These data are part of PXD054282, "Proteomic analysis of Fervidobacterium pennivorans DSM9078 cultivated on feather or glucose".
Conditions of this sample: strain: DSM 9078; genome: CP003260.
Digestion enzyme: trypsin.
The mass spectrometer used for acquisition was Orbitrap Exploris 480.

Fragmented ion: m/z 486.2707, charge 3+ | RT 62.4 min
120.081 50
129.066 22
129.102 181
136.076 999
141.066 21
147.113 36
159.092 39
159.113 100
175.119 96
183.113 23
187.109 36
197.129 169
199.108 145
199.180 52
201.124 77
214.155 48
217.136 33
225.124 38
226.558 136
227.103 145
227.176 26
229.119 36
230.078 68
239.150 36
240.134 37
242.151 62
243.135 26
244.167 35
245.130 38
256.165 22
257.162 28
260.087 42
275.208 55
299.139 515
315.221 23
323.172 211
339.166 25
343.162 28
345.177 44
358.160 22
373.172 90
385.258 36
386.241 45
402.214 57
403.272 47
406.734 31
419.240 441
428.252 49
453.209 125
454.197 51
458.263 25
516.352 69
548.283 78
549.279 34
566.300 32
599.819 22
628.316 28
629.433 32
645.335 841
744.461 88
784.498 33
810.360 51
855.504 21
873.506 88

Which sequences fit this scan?
QLNDIEDLIQKK 99%

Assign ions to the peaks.
y1 +K (147.113) | y2 +K (275.208) | y4 +IQ (516.352) | y5 +L (629.433) | y5^2 (315.221) | y6 +D (744.461) | y7 +E (873.506) | b2 +QL (242.151) | y1-H2O (129.102) | y3-H2O (385.258) | y3-NH3 (386.241) | y7-H2O^2 (428.252) | y10-NH3^2 (599.819) | b2-NH3 (225.124) | b3-NH3 (339.166) | b4-H2O (453.209) | b4-NH3 (454.197) | b5-H2O (566.300) | b7-H2O (810.360) | a2 (214.155)

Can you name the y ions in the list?
y1, y2, y4, y5, y6 and y7.

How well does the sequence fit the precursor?
Calculated m/z 486.2717 implies an error of -2.1 ppm.

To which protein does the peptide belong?
Monosaccharide ABC transporter substrate-binding protein, CUT2 family (Ferpe_0154, H9U9W4), residues 64 to 75.